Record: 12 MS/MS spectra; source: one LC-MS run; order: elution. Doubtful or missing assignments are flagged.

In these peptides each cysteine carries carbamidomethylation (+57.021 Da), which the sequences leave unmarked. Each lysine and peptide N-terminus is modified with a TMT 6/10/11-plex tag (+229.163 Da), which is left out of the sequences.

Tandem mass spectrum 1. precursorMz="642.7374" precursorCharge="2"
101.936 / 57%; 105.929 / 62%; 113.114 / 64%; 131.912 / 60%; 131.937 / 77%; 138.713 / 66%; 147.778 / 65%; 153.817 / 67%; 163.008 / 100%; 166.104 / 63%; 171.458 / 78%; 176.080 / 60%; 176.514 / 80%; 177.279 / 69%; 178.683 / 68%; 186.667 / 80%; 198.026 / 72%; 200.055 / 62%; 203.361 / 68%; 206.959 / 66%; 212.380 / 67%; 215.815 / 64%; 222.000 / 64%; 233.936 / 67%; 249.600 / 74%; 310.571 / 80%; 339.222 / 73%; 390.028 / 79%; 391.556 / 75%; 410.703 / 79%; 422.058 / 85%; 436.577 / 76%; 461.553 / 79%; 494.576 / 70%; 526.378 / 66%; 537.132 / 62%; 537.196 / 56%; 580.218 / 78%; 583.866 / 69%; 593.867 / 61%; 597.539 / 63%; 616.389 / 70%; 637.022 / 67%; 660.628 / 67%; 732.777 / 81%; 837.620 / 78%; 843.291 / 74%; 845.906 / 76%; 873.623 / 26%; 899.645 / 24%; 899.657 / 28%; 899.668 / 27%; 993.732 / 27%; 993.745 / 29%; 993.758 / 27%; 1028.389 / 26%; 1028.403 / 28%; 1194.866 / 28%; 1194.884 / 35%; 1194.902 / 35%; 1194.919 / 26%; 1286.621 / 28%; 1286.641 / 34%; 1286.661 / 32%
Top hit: no confident match

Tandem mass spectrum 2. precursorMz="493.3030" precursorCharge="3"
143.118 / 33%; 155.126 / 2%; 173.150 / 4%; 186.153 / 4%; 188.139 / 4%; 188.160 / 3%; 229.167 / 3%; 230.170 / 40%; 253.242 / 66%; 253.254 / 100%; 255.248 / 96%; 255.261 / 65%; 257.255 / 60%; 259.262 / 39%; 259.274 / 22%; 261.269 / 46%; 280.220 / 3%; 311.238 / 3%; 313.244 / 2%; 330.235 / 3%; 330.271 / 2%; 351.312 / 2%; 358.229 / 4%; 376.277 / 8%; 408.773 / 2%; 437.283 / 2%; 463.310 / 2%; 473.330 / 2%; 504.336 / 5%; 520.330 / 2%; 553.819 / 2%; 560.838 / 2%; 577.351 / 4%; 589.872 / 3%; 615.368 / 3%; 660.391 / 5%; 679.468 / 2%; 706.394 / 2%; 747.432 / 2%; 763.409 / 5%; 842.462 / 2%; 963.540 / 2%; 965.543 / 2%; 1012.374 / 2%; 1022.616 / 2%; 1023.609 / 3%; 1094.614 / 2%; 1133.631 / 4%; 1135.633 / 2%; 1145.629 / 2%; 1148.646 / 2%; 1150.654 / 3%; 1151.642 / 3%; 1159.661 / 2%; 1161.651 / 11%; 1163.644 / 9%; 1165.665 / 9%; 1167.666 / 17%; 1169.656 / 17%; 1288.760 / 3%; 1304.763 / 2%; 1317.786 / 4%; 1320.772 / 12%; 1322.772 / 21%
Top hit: QKGEGGSK (prob. 90%)
Labelled peaks:
- tag ion, 230.170
- a1, 330.235
- b1, 358.229
- y1, 376.277
- y2, 463.310
- y3, 520.330
- y7^2+, 560.838
- y4, 577.351
- y5, 706.394
- y6, 763.409

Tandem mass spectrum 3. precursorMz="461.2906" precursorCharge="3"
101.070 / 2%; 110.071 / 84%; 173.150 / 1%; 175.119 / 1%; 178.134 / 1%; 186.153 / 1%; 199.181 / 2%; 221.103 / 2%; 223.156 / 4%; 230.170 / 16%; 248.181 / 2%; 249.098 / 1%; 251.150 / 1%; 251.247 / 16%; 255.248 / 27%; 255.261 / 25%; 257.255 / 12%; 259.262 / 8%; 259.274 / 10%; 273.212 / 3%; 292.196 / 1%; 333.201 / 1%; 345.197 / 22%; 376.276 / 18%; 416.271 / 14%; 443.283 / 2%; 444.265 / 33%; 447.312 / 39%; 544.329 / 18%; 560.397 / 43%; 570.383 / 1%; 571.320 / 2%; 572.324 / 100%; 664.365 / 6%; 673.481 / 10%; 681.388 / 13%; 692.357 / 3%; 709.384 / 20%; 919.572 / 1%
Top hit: NVEHLAIK (prob. 50%) or DHINLALK (prob. 25%) or another sequence or form (prob. 25%)
Different peptides fit this precursor.
Labelled peaks for the leading candidate:
- imm H, 110.071
- int. HL-CO, 223.156
- tag ion, 230.170
- int. HL, 251.150
- y1, 376.276
- b2, 443.283
- a3, 544.329
- y3, 560.397
- b3, 572.324
- y4, 673.481
- a4, 681.388
- b4-NH3, 692.357
- b4, 709.384

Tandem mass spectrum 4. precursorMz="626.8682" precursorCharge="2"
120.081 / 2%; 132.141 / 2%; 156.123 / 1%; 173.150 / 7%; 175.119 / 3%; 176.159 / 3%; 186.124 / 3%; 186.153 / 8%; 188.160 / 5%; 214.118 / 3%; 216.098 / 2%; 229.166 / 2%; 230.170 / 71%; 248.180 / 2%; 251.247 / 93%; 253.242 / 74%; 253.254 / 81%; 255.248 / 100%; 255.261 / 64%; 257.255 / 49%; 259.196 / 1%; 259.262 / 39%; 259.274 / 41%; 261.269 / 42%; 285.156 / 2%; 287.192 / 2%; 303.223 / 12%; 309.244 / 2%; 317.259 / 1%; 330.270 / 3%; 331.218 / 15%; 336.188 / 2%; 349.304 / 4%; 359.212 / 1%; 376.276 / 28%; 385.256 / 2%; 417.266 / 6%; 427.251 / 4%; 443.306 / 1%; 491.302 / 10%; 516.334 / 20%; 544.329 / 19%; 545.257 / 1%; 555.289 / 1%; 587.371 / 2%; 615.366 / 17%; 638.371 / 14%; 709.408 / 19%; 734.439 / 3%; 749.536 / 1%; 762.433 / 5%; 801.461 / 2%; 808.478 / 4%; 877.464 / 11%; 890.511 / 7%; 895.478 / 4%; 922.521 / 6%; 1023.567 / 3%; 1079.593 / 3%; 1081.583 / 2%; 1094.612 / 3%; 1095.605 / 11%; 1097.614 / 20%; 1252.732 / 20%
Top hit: TNVAFDK (prob. 90%)
Labelled peaks:
- imm F, 120.081
- tag ion, 230.170
- a1, 303.223
- b1, 331.218
- y1, 376.276
- a2, 417.266
- b2-H2O, 427.251
- y2, 491.302
- a3, 516.334
- b3, 544.329
- a4, 587.371
- b4, 615.366
- y3, 638.371
- y4, 709.408
- a5, 734.439
- b5, 762.433
- y5, 808.478
- b6, 877.464
- y6, 922.521
- precursor, 1252.732

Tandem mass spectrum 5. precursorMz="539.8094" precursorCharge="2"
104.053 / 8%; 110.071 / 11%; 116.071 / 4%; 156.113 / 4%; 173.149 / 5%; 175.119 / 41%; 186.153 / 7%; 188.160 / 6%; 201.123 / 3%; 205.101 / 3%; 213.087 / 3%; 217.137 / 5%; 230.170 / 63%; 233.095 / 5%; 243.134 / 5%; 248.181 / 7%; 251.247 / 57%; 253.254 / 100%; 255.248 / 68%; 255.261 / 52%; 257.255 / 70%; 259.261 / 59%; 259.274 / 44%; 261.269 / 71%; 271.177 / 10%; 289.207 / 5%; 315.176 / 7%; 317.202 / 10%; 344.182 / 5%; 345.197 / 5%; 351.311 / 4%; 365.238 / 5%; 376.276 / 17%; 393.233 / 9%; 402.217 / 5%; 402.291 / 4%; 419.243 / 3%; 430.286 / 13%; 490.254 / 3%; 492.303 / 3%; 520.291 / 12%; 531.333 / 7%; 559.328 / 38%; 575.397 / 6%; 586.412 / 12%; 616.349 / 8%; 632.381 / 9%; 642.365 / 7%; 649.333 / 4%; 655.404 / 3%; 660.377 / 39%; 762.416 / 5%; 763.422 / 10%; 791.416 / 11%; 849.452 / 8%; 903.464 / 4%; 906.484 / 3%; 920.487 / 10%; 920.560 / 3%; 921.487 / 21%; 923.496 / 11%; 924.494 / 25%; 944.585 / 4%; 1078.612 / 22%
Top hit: SLETMIR (prob. 90%)
Labelled peaks:
- imm M, 104.053
- y1, 175.119
- tag ion, 230.170
- y2-NH3, 271.177
- a1, 289.207
- b1, 317.202
- int. LET, 344.182
- y3-NH3, 402.217
- a2, 402.291
- y3, 419.243
- b2, 430.286
- y4, 520.291
- a3, 531.333
- b3, 559.328
- a4, 632.381
- b4-H2O, 642.365
- y5, 649.333
- b4, 660.377
- y6, 762.416
- a5, 763.422
- b5, 791.416
- precursor, 1078.612

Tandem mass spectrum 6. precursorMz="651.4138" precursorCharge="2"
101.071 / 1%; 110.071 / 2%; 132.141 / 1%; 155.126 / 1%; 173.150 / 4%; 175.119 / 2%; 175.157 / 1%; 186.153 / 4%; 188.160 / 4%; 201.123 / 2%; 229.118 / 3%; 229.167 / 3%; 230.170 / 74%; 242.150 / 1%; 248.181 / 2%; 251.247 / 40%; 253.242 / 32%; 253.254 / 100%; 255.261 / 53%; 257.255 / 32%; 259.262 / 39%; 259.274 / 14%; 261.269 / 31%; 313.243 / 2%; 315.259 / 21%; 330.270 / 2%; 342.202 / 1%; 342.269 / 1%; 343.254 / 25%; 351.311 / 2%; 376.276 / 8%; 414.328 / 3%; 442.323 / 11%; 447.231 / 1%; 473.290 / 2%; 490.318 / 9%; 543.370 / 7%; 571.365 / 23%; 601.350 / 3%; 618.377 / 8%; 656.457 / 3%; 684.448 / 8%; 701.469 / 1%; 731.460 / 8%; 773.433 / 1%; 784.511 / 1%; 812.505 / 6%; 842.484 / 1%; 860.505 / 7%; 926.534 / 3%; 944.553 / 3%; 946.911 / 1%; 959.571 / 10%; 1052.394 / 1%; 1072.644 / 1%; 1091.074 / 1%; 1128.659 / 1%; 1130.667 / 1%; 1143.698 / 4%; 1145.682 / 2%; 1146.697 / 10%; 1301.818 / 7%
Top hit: IVELQNK (prob. 45%) or LVELQNK (prob. 45%)
The I/L forms fit the peaks equally well.
Labelled peaks for the leading candidate:
- imm Q, 101.071
- tag ion, 230.170
- a1, 315.259
- int. VEL, 342.202
- b1, 343.254
- y1, 376.276
- a2, 414.328
- b2, 442.323
- y2-NH3, 473.290
- y2, 490.318
- a3, 543.370
- b3, 571.365
- y3-NH3, 601.350
- y3, 618.377
- a4, 656.457
- b4, 684.448
- y4, 731.460
- a5, 784.511
- b5, 812.505
- y5-H2O, 842.484
- y5, 860.505
- y6, 959.571
- precursor, 1301.818

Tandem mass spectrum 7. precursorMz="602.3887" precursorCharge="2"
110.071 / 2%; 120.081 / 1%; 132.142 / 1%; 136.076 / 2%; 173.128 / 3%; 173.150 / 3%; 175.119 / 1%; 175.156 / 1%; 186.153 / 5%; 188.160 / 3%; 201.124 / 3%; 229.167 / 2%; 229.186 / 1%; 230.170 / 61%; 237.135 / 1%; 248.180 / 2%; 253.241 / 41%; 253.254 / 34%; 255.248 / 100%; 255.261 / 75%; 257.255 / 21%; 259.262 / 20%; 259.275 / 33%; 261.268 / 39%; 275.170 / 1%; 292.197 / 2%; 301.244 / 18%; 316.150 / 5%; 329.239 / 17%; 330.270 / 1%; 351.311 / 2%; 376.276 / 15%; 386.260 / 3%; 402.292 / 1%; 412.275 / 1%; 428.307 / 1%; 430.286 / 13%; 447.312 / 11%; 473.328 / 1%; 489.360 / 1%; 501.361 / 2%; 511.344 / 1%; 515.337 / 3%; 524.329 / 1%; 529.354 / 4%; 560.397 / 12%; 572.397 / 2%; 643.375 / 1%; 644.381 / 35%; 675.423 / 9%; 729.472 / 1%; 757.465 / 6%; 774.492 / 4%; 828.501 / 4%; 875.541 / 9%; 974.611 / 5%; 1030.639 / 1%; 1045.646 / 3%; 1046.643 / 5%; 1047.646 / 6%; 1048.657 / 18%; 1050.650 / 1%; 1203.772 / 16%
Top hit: VTVDIAK (prob. 90%)
Labelled peaks:
- tag ion, 230.170
- a1, 301.244
- int. TVD, 316.150
- b1, 329.239
- y1, 376.276
- a2, 402.292
- b2-H2O, 412.275
- b2, 430.286
- y2, 447.312
- a3, 501.361
- b3-H2O, 511.344
- b3, 529.354
- y3, 560.397
- b4, 644.381
- y4, 675.423
- a5, 729.472
- b5, 757.465
- y5, 774.492
- b6, 828.501
- y6, 875.541
- precursor, 1203.772

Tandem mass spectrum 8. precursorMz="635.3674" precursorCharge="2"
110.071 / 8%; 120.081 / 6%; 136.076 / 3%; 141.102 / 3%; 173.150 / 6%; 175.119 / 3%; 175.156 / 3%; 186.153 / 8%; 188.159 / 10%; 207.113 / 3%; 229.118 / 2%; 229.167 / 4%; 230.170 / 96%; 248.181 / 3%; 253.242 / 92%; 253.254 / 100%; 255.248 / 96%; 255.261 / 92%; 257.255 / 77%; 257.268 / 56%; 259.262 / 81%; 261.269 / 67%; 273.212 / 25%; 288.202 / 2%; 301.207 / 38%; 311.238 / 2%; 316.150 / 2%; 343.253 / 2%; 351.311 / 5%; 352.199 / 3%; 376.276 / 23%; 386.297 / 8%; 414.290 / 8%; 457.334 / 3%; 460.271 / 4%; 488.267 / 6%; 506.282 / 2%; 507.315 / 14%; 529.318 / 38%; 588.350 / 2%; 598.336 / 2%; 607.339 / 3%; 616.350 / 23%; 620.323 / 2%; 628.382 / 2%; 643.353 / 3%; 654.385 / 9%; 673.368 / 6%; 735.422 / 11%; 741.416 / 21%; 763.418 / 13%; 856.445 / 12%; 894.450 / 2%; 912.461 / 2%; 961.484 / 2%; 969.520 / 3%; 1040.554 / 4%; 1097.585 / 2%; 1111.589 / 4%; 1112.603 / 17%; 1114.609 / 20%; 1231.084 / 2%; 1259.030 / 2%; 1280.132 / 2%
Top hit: AIDSFMK (prob. 85%) or another sequence or form (prob. 15%)
Labelled peaks:
- imm F, 120.081
- tag ion, 230.170
- a1, 273.212
- b1, 301.207
- int. IDS, 316.150
- y1, 376.276
- a2, 386.297
- b2, 414.290
- y2, 507.315
- b3, 529.318
- b4-H2O, 598.336
- b4, 616.350
- y3, 654.385
- a5, 735.422
- y4, 741.416
- b5, 763.418
- y5, 856.445
- b6, 894.450
- y6, 969.520

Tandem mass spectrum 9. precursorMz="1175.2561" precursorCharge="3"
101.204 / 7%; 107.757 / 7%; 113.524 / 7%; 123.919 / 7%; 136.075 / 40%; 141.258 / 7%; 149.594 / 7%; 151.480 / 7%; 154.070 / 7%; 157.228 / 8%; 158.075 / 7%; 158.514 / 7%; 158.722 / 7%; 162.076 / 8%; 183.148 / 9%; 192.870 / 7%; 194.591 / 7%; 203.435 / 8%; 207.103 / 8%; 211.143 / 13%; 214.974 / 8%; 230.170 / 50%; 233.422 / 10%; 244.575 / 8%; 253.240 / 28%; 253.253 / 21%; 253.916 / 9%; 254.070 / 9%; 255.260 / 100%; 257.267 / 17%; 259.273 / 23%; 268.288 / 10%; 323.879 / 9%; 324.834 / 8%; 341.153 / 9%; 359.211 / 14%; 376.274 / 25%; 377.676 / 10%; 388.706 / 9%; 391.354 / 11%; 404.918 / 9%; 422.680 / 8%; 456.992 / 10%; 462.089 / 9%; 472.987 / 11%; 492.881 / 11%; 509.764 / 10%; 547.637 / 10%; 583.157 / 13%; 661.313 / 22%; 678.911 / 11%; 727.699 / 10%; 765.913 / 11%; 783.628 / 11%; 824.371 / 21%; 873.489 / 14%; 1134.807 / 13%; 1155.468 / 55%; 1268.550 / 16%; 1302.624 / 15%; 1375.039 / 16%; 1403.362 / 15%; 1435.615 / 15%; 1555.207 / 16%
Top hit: EMNGYESDLYEPLLDQFWDTKDK (prob. 85%) or another sequence or form (prob. 15%)
Labelled peaks:
- imm Y, 136.075
- tag ion, 230.170
- b1, 359.211
- y1, 376.274
- b4, 661.313
- b5, 824.371
- b8, 1155.468
- b9, 1268.550

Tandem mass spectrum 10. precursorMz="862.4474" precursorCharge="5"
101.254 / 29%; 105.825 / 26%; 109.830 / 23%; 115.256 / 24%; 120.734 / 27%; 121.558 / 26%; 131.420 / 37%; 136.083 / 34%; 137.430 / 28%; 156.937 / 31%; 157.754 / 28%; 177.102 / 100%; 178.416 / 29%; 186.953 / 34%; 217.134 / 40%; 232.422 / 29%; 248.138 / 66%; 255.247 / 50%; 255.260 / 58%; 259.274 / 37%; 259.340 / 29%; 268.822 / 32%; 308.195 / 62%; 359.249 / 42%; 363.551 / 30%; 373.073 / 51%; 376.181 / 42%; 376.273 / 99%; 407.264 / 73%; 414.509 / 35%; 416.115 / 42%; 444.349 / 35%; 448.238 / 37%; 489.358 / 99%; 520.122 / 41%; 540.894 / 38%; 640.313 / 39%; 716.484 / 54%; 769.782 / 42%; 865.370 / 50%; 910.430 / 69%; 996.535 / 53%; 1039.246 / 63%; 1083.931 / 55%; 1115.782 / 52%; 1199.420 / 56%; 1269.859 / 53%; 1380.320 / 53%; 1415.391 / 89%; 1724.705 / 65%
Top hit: no confident match

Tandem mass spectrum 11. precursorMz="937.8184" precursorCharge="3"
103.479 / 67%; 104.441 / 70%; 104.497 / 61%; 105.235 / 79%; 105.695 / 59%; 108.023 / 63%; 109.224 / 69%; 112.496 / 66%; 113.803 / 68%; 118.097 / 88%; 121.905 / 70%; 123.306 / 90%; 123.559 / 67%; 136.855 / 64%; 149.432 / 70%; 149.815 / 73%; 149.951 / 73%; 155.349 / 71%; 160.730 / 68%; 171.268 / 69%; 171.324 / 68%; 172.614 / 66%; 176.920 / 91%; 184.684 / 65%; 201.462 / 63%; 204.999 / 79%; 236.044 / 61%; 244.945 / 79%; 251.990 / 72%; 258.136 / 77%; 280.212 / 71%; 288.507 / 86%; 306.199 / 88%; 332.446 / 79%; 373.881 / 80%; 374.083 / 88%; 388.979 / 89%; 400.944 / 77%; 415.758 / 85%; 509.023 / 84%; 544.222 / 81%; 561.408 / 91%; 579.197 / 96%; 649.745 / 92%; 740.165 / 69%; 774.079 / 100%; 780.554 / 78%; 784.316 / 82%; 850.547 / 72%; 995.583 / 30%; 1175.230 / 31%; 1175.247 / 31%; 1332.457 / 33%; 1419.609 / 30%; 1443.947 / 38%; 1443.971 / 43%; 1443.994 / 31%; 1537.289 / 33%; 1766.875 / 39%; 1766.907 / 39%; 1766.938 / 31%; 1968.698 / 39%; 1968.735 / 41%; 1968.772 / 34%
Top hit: no confident match

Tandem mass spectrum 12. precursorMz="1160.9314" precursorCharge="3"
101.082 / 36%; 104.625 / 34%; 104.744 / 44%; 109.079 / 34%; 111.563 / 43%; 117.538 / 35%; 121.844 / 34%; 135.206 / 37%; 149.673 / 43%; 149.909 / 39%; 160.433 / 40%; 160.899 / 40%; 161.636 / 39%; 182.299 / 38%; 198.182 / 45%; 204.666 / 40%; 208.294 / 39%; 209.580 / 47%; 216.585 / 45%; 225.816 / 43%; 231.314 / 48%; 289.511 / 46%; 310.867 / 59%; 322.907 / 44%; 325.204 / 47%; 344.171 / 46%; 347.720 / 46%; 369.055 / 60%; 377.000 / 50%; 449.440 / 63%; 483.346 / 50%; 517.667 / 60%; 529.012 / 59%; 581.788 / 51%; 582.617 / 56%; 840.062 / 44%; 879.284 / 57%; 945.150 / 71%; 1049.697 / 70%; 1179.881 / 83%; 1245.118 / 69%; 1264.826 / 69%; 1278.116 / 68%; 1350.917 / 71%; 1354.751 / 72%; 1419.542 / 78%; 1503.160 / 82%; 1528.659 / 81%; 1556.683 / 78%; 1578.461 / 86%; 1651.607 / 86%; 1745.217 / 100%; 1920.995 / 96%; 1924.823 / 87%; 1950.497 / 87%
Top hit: YFQLGCKFFDRPTEAM[+15.9949]LEEINEIR (prob. 60%) or NEAEIRSYM[+15.9949]VLMNLNEGDILRETQQLR (prob. 15%) or another sequence or form (prob. 25%)
Different peptides fit this precursor.
Labelled peaks for the leading candidate:
- y9^2+, 581.788
- b11, 1920.995

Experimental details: The origin of the sample is Mytilus galloprovincialis. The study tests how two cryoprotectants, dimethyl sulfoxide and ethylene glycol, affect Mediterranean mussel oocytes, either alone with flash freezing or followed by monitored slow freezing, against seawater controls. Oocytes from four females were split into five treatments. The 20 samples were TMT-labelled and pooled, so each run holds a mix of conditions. Peptides were generated by digestion with trypsin. The experiment used LTQ Orbitrap Elite as its mass spectrometer.